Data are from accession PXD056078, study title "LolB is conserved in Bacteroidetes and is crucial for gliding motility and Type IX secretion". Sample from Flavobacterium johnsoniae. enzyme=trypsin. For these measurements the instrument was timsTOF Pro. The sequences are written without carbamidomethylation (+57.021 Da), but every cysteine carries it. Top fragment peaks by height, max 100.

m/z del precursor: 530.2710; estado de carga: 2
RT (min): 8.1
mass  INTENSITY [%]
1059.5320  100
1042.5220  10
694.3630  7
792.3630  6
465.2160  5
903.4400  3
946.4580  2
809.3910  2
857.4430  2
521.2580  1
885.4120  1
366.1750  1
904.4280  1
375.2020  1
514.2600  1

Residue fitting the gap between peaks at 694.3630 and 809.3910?
Taking the difference yields 115.0280, in agreement with aspartate (D), residue mass 115.0269.

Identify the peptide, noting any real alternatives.
1) LHDYRAER - very high, 99%

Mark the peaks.
1059.5320 [precursor]; 694.3630 [y5]; 792.3630 [y6-NH3]; 465.2160 [y7-NH3++]; 946.4580 [y7]; 809.3910 [y6]; 521.2580 [precursor-H2O++]; 885.4120 [b7]; 366.1750 [b3]; 375.2020 [y3]

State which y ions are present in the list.
y3, y5, y6 and y7.